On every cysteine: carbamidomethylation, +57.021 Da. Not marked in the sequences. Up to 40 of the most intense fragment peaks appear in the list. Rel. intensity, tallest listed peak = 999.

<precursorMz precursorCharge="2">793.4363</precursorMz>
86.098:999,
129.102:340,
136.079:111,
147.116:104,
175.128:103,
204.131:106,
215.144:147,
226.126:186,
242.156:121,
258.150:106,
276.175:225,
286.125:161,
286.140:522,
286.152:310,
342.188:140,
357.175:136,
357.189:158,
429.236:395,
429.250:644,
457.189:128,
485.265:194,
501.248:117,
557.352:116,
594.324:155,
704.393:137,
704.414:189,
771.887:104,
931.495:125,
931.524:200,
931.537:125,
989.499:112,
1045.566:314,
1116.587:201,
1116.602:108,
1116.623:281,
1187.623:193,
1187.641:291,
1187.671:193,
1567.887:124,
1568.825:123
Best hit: GDLLAANGGIFKPQGK
Confidence: 99%
Close rivals: none in contention
Chemical formula: C71H116N20O21
Error: -2.7 ppm
Intensity explained: 48%
Bonds covered: 8 of 15
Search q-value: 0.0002
Peaks accounted for:
m/z 86.098: immonium L/I
m/z 129.102: y1-H2O
m/z 204.131: y2
m/z 258.150: a3
m/z 286.140: b3
m/z 429.250: y4
m/z 594.324: y12++
m/z 704.414: y6
m/z 931.537: y9
m/z 1045.566: y10
m/z 1116.623: y11
m/z 1187.641: y12

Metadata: The specimen is from Streptomyces globisporus. Streptomyces isolates from the rhizosphere of wild medicinal plants are screened for novel bioactive compounds, with shotgun proteomics used to support discovery and characterization. Isolates were grown in ISP-4 broth for three days and their intracellular proteins were profiled. Sample details: material: mycelium; setting: rhizosphere isolate of wild medicinal plants; medium: ISP-4 broth; time: 3 days growth; extract: intracellular proteins, tryptic digest. Peptides were produced with trypsin as the protease. Instrument = TripleTOF 5600.